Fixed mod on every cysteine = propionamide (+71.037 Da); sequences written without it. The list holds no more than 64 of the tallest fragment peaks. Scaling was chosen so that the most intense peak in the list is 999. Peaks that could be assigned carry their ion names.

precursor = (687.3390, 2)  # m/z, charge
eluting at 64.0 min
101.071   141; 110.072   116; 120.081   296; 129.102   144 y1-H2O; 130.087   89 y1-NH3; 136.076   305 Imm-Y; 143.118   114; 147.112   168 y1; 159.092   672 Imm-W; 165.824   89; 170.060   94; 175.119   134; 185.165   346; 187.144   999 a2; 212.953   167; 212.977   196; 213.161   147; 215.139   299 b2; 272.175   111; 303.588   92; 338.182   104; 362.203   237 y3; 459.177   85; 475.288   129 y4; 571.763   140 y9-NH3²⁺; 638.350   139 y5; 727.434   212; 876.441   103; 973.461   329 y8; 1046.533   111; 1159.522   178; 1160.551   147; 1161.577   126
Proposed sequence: TLWGDYYINTK [near certain, 99%]
Chemical formula: C65H92N14O19
Calculated monoisotopic mass: 1372.6663 Da
Intensity explained: 54%
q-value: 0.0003
Protein: Elongation factor-like GTPase 1 (EFL1, A0AAA9TE99)
Protein positions: 266-276
Measured neutral mass: 1372.663 Da

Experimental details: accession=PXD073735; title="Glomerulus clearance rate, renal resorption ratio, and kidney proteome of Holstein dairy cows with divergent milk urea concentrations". The biological material was derived from Bos taurus. The sample: strain: German Holstein; material: kidney cortex and medulla; medium: total mixed ration, 15% crude protein. The peptides come from proteins digested with trypsin. Mass spectrometer: Q Exactive HF.